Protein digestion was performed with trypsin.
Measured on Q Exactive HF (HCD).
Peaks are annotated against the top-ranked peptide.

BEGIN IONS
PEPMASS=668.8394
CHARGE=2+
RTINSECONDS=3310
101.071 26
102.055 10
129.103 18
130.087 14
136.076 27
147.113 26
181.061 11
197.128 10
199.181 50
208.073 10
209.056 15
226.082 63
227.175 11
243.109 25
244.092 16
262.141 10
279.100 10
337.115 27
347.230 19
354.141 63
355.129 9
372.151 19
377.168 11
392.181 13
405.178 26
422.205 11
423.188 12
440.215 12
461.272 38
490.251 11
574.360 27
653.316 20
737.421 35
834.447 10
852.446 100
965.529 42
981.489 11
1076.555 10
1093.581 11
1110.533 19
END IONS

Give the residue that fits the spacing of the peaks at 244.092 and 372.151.
Subtraction gives 128.059, which matches the residue mass of glutamine (Q) (128.059).

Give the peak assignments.
y1+ at 147.113, y3+ at 347.230, y4+ at 461.272, y5+ at 574.360, y6+ at 737.421, y7+ at 852.446, y8+ at 965.529, y9+ at 1093.581, b2+ at 244.092, b3+ at 372.151, y1-H2O+ at 129.103, y1-NH3+ at 130.087, y7-H2O+ at 834.447, y9-NH3+ at 1076.555, b2-H2O+ at 226.082, b3-H2O+ at 354.141, b3-NH3+ at 355.129, a1+ at 102.055, int. NQ at 243.109, int. IDY at 392.181, Q immonium at 101.071, Y immonium at 136.076

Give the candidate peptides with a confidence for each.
{"ENQIDYINSIK": "99%"}
Likely interfering peptide: IIENTLYIDDK, 2+, precursor 668.85. Ions: b2+ at 227.175, y2+ at 262.141, y3+ at 377.168, y4+ at 490.251, y5+ at 653.316, y8+ at 981.489, y9+ at 1110.533